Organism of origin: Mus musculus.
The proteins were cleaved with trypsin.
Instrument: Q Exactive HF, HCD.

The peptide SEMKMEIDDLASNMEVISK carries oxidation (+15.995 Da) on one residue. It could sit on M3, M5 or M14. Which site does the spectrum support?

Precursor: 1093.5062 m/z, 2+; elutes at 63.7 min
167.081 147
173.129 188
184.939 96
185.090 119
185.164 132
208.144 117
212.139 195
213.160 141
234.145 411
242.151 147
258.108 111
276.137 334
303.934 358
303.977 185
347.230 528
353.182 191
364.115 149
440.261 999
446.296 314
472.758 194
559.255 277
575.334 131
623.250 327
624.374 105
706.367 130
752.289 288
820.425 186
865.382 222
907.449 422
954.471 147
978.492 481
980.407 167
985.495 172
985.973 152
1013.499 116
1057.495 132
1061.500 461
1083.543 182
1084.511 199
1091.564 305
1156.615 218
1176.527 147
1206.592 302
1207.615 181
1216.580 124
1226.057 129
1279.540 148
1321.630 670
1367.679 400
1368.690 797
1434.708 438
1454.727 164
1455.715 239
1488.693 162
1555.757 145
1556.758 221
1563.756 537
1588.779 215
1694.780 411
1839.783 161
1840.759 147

The ions b3 at 364.115 and y15 at 1694.780 fit M3 and not M5. The assignment to M3 agrees with y9 at 978.492, y12 at 1321.630 and y14 at 1563.756, while the assignment to M14 does not. The site is M3, and the peptide is written SEM(+15.99)KMEIDDLASNMEVISK.

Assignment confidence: very high, 99%
Annotation: int VI-CO (185.164), int VI (213.160), y2 (234.145), int M(+15.99)K (276.137), y3 (347.230), b3 (364.115), y4 (446.296), b5-CH4SO (559.255), y5 (575.334), b5 (623.250), y6 (706.367), b6 (752.289), y7 (820.425), b7 (865.382), y8 (907.449), y9 (978.492), b8 (980.407), p-CH4SO(2+) (1061.500), p-H2O(2+) (1084.511), y10 (1091.564), y11 (1206.592), b11 (1279.540), y12 (1321.630), y13 (1434.708), y14 (1563.756), y15 (1694.780), b16 (1839.783)